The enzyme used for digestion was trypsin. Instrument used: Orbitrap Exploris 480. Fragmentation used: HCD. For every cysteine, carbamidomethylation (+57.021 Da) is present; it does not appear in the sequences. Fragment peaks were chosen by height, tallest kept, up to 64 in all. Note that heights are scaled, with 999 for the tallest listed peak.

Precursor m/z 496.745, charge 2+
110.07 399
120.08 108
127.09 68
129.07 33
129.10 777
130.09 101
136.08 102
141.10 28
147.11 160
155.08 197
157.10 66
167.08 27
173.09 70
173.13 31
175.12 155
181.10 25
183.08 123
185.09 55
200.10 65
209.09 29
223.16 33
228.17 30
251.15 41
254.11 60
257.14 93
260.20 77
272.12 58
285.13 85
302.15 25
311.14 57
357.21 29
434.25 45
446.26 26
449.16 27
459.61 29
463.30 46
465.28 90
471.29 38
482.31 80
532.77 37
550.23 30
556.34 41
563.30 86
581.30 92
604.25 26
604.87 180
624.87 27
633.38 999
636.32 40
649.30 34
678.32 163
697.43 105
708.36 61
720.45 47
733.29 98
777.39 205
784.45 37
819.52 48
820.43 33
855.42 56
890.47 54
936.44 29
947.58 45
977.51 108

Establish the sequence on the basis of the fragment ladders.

Precursor: m/z 496.745; charge: 2+; neutral mass: 991.475 Da.

y series from the C-terminal end, starting value H2O + H+ (19.018):
y1 147.11: +128.09 = K
y2 260.20: +113.09 = L/I
y 446.26: +186.06 = perhaps W, or A + D, or E + G (order unknown)
y 708.36: +262.10 = perhaps D + F, or M + M (order unknown)
y 855.42: +147.06 = F
Gap from the last y ion to MH+: 137.06 = H

Start at 1.007 (a proton) and follow the b series from the N-terminus:
b2 285.13: +284.12 = perhaps F + H (order unknown)
b 604.25: +319.12 = an unassigned stretch
b 733.29: +129.04 = E
Taking water and the last b ion from MH+ leaves 241.18 = perhaps K + L/I (order unknown)

b 604.25 plus y 446.26 differs from the neutral mass plus two protons by 57.02 = G

What the steps support is HF[262.10]GELK; they leave the rest open. L is written for L/I.

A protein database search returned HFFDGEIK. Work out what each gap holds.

Gap 262.10 -> FD (262.095)
Its calculated mass is 991.476 Da, and the precursor gives 991.475.

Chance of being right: 0.99
Assignments:
147.11,y1
260.20,y2
446.26,y4
708.36,y6
855.42,y7
285.13,b2
604.25,b5
733.29,b6
129.10,y1-H2O
130.09,y1-NH3
257.14,a2
449.16,int FDGE
110.07,imm H
120.08,imm F